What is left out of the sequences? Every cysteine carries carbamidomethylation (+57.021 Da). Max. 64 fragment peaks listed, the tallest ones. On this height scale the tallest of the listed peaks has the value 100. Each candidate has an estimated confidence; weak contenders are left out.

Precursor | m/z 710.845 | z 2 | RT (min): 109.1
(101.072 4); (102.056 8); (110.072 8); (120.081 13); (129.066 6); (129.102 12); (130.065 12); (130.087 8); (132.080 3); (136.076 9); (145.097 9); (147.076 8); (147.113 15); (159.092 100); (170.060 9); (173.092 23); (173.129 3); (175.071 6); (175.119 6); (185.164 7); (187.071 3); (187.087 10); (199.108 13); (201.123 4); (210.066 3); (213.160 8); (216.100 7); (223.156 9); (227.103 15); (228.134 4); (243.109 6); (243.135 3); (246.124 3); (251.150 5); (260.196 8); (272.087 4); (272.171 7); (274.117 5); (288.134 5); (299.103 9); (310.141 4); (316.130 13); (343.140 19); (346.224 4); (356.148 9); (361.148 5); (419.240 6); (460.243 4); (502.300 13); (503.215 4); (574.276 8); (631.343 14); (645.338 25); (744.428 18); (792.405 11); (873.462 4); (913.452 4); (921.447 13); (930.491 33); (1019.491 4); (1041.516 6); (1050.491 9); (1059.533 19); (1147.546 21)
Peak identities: immonium E at 102.056; immonium F at 120.081; a(2) at 145.097; b(2) at 173.092; y(1) at 175.119; y(2) at 272.171; int. PEE at 356.148; y(3) at 419.240; int. PEEF at 503.215; y(9) 2+ at 574.276; y(5) at 645.338; y(6) at 792.405; y(7) at 921.447; y(8) at 1050.491; y(9) at 1147.546
Best hit: TATPEEFPEFPR
How sure: 99%
Formula: C65H93N15O21
Calculated mass: 1419.6670 Da
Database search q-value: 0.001
From protein: Chorein N-terminal domain-containing protein (C44H4.4, G5EE16)
Protein positions: 771-782
Organism: Caenorhabditis elegans
Probable co-eluting peptide: SSWEGELENQLK, 2+, precursor 710.34. Ions: y(1) at 147.113; b(2) at 175.071; y(2) at 260.196; b(3) at 361.148; y(4) at 502.300; y(5) at 631.343; y(6) at 744.428; y(8) at 930.491; y(9) at 1059.533

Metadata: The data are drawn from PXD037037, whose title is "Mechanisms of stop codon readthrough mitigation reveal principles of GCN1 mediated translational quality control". Species listed for the study: Caenorhabditis elegans and Homo sapiens. The protease used was trypsin. Fragmentation by HCD; spectra measured on Q Exactive HF.